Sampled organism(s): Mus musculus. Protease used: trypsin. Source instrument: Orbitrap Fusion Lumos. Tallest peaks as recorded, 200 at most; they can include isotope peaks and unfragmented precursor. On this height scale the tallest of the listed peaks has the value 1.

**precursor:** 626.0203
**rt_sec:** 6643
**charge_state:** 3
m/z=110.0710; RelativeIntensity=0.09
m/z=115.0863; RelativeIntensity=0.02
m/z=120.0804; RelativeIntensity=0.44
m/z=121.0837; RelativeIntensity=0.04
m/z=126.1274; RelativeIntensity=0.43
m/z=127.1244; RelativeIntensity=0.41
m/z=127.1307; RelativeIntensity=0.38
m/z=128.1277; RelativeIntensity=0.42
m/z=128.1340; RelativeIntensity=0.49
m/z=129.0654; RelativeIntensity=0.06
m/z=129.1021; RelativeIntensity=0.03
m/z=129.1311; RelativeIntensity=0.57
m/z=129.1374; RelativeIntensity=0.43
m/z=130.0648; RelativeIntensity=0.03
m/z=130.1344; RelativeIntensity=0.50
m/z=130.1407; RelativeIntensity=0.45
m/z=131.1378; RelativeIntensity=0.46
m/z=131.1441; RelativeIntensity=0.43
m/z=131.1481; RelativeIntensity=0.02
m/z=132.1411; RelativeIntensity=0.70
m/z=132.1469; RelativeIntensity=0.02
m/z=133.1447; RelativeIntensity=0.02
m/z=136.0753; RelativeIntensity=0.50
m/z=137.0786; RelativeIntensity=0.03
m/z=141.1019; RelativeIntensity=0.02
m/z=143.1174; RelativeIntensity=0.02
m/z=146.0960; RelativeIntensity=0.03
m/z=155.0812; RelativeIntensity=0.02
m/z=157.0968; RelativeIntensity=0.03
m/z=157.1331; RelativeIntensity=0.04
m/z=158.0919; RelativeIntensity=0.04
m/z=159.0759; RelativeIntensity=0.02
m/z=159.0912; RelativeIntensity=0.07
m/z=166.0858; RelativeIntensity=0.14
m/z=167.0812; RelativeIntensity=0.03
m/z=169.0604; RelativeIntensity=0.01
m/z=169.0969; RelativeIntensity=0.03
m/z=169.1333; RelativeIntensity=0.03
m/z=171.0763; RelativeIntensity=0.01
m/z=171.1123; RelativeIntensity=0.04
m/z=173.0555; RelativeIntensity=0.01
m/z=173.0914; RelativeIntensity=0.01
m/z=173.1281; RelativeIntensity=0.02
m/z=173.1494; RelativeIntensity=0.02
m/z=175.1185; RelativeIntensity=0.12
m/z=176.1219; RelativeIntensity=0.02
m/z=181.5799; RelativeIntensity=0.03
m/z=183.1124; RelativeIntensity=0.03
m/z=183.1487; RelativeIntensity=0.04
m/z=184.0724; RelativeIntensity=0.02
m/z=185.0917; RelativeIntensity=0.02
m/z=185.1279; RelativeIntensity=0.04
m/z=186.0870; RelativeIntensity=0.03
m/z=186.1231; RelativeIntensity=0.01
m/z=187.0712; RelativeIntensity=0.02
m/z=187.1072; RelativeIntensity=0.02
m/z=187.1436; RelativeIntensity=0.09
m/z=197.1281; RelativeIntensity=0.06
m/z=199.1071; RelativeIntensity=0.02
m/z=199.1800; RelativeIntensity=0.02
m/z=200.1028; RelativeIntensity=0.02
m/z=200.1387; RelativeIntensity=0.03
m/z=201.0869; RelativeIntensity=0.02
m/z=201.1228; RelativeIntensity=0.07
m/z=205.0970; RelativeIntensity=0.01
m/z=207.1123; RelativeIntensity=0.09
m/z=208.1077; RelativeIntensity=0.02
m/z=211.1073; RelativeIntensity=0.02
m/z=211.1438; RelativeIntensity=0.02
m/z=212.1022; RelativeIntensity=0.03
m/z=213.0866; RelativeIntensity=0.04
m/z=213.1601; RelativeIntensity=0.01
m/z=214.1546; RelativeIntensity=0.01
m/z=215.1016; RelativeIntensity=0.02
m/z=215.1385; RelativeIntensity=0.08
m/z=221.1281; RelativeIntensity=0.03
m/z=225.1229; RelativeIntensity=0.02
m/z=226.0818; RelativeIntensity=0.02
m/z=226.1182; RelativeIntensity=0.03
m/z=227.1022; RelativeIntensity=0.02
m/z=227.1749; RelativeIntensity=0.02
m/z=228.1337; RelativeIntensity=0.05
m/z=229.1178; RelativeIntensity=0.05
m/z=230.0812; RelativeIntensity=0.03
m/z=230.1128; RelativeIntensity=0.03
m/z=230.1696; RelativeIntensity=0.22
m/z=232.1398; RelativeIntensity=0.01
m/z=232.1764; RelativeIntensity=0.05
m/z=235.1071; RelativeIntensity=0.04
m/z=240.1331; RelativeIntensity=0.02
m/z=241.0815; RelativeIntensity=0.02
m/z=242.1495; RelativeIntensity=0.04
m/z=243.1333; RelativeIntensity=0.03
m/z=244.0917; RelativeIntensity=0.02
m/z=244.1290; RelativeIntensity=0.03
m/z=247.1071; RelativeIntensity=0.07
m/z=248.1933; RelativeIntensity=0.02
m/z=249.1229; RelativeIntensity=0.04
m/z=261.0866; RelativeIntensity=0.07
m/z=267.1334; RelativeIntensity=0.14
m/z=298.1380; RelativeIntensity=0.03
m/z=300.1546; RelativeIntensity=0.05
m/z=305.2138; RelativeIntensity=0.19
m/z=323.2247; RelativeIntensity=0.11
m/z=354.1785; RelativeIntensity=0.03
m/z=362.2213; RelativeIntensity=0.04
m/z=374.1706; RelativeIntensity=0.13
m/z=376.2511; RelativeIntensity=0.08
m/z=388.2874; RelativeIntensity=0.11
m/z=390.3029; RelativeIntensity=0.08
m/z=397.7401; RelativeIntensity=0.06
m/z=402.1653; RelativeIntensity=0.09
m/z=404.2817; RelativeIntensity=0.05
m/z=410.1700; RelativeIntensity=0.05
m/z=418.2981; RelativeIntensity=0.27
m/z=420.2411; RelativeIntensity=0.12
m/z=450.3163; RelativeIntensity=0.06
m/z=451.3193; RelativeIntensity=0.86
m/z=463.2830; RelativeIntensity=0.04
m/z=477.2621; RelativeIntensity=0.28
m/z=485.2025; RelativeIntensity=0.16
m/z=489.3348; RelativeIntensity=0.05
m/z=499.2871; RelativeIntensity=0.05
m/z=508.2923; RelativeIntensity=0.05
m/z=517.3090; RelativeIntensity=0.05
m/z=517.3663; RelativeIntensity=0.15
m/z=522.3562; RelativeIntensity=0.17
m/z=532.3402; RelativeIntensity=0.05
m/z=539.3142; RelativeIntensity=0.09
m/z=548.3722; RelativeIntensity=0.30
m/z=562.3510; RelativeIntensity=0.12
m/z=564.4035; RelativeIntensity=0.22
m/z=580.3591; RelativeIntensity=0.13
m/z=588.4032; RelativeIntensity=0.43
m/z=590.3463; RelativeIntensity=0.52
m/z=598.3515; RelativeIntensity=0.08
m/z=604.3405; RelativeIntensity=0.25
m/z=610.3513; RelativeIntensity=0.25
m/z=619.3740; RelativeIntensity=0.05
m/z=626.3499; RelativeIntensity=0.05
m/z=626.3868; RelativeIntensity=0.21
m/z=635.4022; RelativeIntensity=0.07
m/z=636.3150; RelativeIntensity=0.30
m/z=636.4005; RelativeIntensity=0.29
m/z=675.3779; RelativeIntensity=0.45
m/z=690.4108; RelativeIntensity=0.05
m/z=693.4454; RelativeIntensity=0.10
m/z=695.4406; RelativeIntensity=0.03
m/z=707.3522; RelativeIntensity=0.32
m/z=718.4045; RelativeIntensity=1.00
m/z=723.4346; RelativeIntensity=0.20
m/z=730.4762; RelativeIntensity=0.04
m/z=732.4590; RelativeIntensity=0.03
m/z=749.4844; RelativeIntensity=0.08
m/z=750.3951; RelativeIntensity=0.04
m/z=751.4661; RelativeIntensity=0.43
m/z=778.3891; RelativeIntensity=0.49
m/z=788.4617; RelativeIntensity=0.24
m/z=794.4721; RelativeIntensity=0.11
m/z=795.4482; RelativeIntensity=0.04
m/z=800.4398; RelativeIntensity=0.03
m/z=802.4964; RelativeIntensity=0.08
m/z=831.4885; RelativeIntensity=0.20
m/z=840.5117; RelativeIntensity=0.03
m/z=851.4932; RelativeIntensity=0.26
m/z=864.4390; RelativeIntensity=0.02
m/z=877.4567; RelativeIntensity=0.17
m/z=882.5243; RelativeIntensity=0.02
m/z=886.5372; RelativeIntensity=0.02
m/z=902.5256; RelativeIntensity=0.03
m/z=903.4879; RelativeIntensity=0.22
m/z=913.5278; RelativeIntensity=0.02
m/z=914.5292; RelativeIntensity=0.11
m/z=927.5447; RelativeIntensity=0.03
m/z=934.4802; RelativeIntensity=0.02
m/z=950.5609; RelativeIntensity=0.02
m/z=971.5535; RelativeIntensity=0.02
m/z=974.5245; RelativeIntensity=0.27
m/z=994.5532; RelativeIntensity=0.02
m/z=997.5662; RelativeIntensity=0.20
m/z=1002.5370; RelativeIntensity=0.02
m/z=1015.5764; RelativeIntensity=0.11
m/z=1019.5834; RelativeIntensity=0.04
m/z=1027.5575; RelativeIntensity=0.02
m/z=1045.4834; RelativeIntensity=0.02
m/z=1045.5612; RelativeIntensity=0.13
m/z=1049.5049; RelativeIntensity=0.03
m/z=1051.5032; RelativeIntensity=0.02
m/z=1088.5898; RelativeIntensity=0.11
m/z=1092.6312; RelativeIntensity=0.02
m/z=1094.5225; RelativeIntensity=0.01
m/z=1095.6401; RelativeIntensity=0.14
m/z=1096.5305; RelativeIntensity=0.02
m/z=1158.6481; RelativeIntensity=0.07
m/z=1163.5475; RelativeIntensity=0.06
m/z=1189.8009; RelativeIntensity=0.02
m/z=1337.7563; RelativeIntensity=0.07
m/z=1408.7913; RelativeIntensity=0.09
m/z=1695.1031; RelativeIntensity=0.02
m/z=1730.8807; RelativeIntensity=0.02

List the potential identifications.
1. [TMTpro]-DGLQLAADIASLQTR 0.99

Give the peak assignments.
175.1185 = y1; 517.3090 = y4; 604.3405 = y5; 675.3779 = y6; 788.4617 = y7; 903.4879 = y8; 974.5245 = y9; 1045.5612 = y10; 1158.6481 = y11; 420.2411 = b1; 477.2621 = b2; 590.3463 = b3; 718.4045 = b4; 831.4885 = b5; 902.5256 = b6; 1088.5898 = b8; 158.0919 = y1-NH3; 1027.5575 = y10-H2O; 562.3510 = a3; 690.4108 = a4; 300.1546 = int. ADI; 305.2138 = intact tag; 126.1274 = reporter ion; 127.1244 = reporter ion; 127.1307 = reporter ion; 128.1277 = reporter ion; 128.1340 = reporter ion; 129.1311 = reporter ion; 129.1374 = reporter ion; 130.1344 = reporter ion; 130.1407 = reporter ion; 131.1378 = reporter ion; 131.1441 = reporter ion; 131.1481 = reporter ion; 132.1411 = reporter ion; 132.1469 = reporter ion; 133.1447 = reporter ion; 176.1219 = y1 isotope

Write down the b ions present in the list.
b1, b2, b3, b4, b5, b6 and b8.

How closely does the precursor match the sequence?
The error is +0.2 ppm, given a calculated m/z of 626.0202.

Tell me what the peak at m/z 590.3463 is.
At m/z 590.3463: b3, corresponding to the first 3 residues (DGL), charge 1+.